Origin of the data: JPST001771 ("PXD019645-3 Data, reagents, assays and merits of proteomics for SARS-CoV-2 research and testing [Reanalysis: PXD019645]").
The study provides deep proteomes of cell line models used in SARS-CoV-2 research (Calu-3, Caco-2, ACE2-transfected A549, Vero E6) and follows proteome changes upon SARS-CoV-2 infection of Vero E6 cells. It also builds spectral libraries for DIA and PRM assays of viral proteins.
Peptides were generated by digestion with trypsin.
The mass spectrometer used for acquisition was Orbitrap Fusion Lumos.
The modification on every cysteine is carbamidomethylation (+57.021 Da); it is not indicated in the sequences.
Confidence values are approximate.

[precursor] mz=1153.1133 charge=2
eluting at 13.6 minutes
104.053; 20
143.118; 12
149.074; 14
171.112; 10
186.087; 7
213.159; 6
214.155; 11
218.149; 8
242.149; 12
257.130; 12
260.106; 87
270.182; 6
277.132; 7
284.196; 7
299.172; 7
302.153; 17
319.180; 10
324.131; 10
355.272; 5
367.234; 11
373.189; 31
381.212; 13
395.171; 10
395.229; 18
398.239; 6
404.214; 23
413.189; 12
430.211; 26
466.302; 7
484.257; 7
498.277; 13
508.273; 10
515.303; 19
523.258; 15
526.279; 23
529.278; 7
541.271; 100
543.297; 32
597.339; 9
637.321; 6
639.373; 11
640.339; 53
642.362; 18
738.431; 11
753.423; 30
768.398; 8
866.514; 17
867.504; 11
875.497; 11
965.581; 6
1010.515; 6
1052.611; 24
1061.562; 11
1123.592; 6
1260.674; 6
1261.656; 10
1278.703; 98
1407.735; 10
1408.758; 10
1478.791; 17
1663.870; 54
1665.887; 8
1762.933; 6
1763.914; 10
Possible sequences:
* GIMQLVGQAEPESVLLVHGEAK (very high)
Modified residues: none; Molecular formula: C101H169N27O32S; Calculated mass: 2304.2148 Da; Precursor mass error: -1.2 ppm; Backbone bonds with an ion: 16 of 21; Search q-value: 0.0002; Measured neutral mass: 2304.212 Da
Assigned peaks:
y5 541.271
y12 1278.703
int(MQ) 260.106
y16 1663.870
y6 640.339
b5 543.297
int(IMQ) 373.189
y7 753.423
b4 430.211
y10 1052.611
y4 404.214
immonium M 104.053
a5 515.303
b6 642.362
b3 302.153
y14 1478.791
y8 866.514
y5-H2O 523.258
int(QL) 242.149
b4-NH3 413.189
a2 143.118
int(PESVLL) 639.373
int(QL-CO) 214.155
int(HGE) 324.131
y13 1407.735
b2 171.112
b16 1665.887
y2 218.149
int(GQ) 186.087
int(LVG) 270.182
y9 965.581
int(LV) 213.159
y17 1762.933
int(QLVG) 398.239